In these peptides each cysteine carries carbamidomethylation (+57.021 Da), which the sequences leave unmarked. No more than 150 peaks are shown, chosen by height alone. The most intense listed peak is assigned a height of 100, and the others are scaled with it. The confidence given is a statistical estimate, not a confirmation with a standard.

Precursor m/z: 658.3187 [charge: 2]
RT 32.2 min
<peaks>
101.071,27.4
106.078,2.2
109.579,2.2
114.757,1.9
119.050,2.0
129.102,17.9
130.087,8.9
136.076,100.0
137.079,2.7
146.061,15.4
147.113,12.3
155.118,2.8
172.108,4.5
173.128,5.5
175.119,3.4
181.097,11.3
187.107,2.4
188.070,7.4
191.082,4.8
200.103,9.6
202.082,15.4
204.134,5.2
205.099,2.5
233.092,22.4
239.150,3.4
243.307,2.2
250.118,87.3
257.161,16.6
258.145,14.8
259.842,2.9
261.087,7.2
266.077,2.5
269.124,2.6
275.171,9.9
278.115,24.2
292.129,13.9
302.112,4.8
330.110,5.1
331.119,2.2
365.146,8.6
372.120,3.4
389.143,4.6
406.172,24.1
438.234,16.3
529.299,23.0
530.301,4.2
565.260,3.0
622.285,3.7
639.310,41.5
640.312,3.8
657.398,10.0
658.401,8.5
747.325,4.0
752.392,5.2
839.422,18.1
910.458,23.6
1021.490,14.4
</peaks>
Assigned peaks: 136.076 [imm. Y]; 250.118 [a2]; 639.310 [y5]; 101.071 [imm. Q]; 278.115 [b2]; 406.172 [b3]; 910.458 [y8]; 839.422 [y7]; 129.102 [y1-H2O]; 257.161 [y2-H2O]; 438.234 [y3]; 202.082 [internal-SN]; 258.145 [y2-NH3]; 1021.490 [y9-NH3]; 292.129 [internal-YQ]; 147.113 [y1]; 275.171 [y2]; 200.103 [internal-QA]; 130.087 [y1-NH3]; 365.146 [internal-SNY]; 261.087 [b2-NH3]; 752.392 [y6]; 389.143 [b3-NH3]; 172.108 [internal-QA-CO]; 747.325 [b7-NH3]; 640.312 [y5 iso1]; 622.285 [y5-NH3]; 137.079 [imm. Y iso1]
Assignment: NYQASISNYQK
Confidence: 99%
Modifications: none
Monoisotopic mass: 1314.6204 Da
Precursor mass error: +1.8 ppm
Intensity explained: 76%

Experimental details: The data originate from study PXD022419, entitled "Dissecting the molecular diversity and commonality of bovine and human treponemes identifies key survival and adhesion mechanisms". The sample: material: cell pellet. Cleaved with trypsin. MS used: Q Exactive.